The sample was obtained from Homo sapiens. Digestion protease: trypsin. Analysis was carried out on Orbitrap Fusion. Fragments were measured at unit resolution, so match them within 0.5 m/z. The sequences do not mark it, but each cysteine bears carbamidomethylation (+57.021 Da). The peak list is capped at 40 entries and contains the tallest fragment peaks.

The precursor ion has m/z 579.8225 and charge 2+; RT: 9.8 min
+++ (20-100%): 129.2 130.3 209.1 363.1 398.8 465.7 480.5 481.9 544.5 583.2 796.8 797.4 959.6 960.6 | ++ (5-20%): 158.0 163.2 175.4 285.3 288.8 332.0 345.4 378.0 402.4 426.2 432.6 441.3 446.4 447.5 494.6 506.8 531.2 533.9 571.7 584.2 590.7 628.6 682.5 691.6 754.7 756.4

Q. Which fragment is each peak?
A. {"175.4": "y1 +R", "446.4": "y4 +ATV", "583.2": "y5 +H", "682.5": "y6 +V", "398.8": "y7++ +N", "959.6": "y8 +Y", "480.5": "y8++", "544.5": "y9++ +K", "363.1": "b3 +AKY", "288.8": "b5++ +NV", "345.4": "b3-H2O", "584.2": "y5 M+1"}

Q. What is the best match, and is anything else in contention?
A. AKYNVHATVR
Conf.: 99%
Runners-up: none found

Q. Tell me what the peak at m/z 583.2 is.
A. m/z 583.2 is labelled y5, which refers to the last 5 residues (HATVR), charge 1+.

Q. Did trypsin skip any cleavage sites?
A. 1 missed: after K2.